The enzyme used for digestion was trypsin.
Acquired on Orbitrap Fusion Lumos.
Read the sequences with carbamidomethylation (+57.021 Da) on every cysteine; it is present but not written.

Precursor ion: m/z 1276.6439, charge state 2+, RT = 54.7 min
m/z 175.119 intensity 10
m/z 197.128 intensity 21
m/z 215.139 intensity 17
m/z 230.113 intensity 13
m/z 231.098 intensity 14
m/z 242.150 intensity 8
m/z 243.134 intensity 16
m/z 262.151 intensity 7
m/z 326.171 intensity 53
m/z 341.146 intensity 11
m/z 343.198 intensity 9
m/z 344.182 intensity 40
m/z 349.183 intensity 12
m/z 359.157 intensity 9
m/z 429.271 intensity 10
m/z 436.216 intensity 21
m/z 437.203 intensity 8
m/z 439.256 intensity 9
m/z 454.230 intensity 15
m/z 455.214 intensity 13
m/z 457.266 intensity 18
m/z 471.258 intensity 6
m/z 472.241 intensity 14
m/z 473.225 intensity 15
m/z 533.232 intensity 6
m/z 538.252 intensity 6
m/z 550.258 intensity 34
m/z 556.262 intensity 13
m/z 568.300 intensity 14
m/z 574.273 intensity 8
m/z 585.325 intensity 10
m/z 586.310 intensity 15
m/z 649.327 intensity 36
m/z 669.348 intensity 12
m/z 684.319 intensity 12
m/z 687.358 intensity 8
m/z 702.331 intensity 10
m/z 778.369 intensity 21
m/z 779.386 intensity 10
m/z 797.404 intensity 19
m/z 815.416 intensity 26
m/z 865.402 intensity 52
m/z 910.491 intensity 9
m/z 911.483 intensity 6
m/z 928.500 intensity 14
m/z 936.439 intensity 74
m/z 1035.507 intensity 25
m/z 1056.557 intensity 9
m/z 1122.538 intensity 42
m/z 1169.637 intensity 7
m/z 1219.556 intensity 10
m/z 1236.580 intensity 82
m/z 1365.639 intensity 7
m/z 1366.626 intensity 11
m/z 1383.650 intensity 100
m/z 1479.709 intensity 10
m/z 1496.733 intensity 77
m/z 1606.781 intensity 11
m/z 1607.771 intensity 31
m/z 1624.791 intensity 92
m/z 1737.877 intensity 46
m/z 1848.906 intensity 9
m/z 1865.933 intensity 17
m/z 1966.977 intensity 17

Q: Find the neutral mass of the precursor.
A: 2551.273 Da, which is the difference m/z − 1.00728 multiplied by 2.

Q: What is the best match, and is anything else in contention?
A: LTEIETQIQLFNSVASEVNSSSR
Probability: 0.99
Runners-up: none

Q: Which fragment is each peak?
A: y_1 175.12; b_2-H2O 197.13; b_2 215.14; internal-TQ 230.11; internal-TE 231.10; internal-QI 242.15; internal-EI 243.13; y_2 262.15; b_3-H2O 326.17; internal-ETQ-H2O 341.15; internal-TQI 343.20; b_3 344.18; y_3 349.18; internal-ETQ 359.16; a_4 429.27; y_4 436.22; b_4-H2O 439.26; b_4 457.27; internal-TQIQ 471.26; internal-IETQ 472.24; internal-TEIE 473.23; y_5-NH3 533.23; y_5 550.26; b_5-H2O 568.30; b_5 586.31; y_6 649.33; b_6-H2O 669.35; b_6 687.36; y_7 778.37; b_7-H2O 797.40; b_7 815.42; y_8 865.40; b_8-H2O 910.49; b_8 928.50; y_9 936.44; y_10 1035.51; b_9 1056.56; y_11 1122.54; b_10 1169.64; y_12-NH3 1219.56; y_12 1236.58; y_13-H2O 1365.64; y_13-NH3 1366.63; y_13 1383.65; y_14-NH3 1479.71; y_14 1496.73; y_15-H2O 1606.78; y_15-NH3 1607.77; y_15 1624.79; y_16 1737.88; y_17-NH3 1848.91; y_17 1865.93; y_18 1966.98

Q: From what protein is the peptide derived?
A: non-specific protein-tyrosine kinase (CTI18_06325, A0A2G8IBS6), residues 339 to 361.

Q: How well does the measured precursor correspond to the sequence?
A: Compared with the calculated m/z (1276.6456), the error amounts to -1.3 ppm.

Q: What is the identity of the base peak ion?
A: The annotation at m/z 1383.650 is y_13, which stands for the last 13 residues (FNSVASEVNSSSR), charge 1+.